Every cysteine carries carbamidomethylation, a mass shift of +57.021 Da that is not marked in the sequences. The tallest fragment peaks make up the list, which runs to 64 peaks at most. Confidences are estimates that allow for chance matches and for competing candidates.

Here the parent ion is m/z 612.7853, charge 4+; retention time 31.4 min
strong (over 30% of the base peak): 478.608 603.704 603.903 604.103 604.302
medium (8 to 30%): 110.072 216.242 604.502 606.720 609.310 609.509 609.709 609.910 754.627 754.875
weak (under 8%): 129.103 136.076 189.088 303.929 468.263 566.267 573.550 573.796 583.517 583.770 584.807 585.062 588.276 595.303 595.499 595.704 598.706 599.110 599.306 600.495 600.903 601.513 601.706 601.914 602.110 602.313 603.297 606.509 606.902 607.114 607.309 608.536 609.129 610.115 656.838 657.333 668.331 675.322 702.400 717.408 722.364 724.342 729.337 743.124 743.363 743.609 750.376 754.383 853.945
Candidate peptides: unknown

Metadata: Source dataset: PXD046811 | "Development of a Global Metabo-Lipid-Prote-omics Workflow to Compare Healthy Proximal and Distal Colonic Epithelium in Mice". Sample origin: Mus musculus. Experimental condition: genotype: wild type; health: healthy. Proteins were subjected to digestion with trypsin. Mass spectrometer Q Exactive HF-X, fragmentation HCD.